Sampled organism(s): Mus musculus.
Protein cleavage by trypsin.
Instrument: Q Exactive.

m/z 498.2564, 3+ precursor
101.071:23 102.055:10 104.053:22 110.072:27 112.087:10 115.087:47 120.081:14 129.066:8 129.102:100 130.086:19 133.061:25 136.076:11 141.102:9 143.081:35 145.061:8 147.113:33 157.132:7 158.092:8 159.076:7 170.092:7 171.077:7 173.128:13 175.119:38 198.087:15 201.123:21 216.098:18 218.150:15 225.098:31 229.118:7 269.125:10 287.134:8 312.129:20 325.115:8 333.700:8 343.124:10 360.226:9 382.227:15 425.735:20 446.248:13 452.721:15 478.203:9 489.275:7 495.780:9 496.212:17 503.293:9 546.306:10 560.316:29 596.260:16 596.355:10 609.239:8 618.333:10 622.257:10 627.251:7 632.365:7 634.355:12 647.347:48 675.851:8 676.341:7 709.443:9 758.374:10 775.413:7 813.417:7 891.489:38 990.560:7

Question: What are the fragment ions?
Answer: 175.119 -> y1; 634.355 -> y5; 891.489 -> y8; 446.248 -> y8++; 990.560 -> y9; 495.780 -> y9++; 546.306 -> y10++; 618.333 -> y12++; 675.851 -> y13++; 143.081 -> b2; 158.092 -> y1-NH3; 287.134 -> y2-NH3; 115.087 -> a2; 102.055 -> E immonium; 112.087 -> R-NH3 immonium

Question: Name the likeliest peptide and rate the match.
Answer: AADGSTVGTVTKTER [99%]

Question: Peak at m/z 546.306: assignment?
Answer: The peak at m/z 546.306 is the ion y10++, which here means the last 10 residues (TVGTVTKTER), charge 2+.

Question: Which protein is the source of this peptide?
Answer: Smoothelin (Smtn, Q921U8), residues 655 to 669.